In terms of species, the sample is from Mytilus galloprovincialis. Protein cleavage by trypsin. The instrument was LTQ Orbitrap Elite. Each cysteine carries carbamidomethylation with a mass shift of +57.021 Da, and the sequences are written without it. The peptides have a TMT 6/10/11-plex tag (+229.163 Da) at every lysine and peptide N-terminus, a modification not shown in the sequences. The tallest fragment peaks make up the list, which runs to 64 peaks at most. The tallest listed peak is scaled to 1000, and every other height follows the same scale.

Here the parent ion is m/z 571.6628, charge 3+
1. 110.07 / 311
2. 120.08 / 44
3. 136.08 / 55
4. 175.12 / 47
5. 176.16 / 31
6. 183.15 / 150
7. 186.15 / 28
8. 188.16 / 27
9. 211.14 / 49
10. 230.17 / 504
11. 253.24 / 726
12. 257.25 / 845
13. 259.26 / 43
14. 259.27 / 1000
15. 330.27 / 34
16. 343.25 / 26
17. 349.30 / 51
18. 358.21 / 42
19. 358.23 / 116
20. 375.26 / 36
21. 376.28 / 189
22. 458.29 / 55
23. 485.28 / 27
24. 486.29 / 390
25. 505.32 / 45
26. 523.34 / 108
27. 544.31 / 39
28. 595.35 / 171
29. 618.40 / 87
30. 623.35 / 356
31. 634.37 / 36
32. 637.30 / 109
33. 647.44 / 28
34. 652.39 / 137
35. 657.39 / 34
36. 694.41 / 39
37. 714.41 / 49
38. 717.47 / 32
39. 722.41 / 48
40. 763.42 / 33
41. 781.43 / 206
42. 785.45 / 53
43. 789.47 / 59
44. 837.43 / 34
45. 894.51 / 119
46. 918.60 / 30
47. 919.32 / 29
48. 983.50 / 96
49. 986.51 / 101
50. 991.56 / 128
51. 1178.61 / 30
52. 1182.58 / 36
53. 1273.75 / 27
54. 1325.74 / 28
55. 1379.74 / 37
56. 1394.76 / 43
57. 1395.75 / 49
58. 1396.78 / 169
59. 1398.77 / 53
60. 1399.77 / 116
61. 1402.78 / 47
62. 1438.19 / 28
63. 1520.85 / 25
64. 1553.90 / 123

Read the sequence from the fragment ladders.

For precursor m/z 571.6628 and charge 3+: neutral mass 1711.967 Da.

Reading from the C-terminal end, the y series starts at water plus a proton (19.018):
y1 376.28: +357.26 = K(+229.16)
y2 523.34: +147.06 = F
y3 652.39: +129.05 = E
y4 781.43: +129.04 = E
y5 894.51: +113.08 = L/I
y6 991.56: +97.05 = P
MH+ minus the last y ion: 721.41 = an unresolved gap

Take a proton (1.007) as the start and read the b series from the N-terminus:
b1 358.23: +357.22 = Q with the terminal +229.16
b2 486.29: +128.06 = Q
b3 623.35: +137.06 = H
b4 722.41: +99.06 = V

We match the spectrum to QQHVPLEEFK, calculated mass 1711.966 Da. The mass differences alone cannot distinguish L from I.

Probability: 0.99
Peak identities:
- 110.07: immonium H
- 120.08: immonium F
- 230.17: cleaved tag
- 358.23: b1
- 376.28: y1
- 458.29: a2
- 486.29: b2
- 523.34: y2
- 595.35: a3
- 623.35: b3
- 634.37: y3-H2O
- 652.39: y3
- 694.41: a4
- 722.41: b4
- 763.42: y4-H2O
- 781.43: y4
- 894.51: y5
- 991.56: y6